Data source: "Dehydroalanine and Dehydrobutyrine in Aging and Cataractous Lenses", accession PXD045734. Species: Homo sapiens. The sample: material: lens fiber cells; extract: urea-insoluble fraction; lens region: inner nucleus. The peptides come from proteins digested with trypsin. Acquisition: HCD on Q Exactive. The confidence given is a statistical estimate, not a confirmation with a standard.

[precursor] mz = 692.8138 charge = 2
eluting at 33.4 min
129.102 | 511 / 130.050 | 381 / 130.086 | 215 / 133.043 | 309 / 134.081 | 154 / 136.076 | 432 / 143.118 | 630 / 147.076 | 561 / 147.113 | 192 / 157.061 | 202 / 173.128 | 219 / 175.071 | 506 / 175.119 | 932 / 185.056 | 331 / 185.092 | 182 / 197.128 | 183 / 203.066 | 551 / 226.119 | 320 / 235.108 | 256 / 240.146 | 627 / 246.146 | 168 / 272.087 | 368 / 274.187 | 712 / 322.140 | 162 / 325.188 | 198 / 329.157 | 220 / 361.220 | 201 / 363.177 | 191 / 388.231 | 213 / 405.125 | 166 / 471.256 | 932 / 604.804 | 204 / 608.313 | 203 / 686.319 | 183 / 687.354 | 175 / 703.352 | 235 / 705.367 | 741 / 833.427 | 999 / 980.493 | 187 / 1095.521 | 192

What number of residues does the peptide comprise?
The peptide is 13 residues long.

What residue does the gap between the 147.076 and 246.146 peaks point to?
The gap is 99.070, which matches valine (V), residue mass 99.068.

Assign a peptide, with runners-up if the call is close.
DSSDFGAPHPQVQ (confident)

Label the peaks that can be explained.
* 130.050 = y1-NH3
* 147.076 = y1
* 175.071 = a2
* 185.056 = b2-H2O
* 203.066 = b2
* 226.119 = internal PQ
* 246.146 = y2
* 272.087 = b3-H2O
* 325.188 = internal PQV
* 363.177 = internal HPQ
* 405.125 = b4
* 471.256 = y4
* 608.313 = y5
* 705.367 = y6
* 833.427 = y8
* 980.493 = y9
* 1095.521 = y10

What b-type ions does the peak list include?
b2 and b4.

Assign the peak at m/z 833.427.
The peak at m/z 833.427 belongs to y8, i.e. the last 8 residues (GAPHPQVQ), charge 1+.

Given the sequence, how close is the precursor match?
The calculated m/z equals 692.8100; accordingly, the error equals +5.4 ppm.

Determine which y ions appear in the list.
y1, y2, y4, y5, y6, y8, y9 and y10.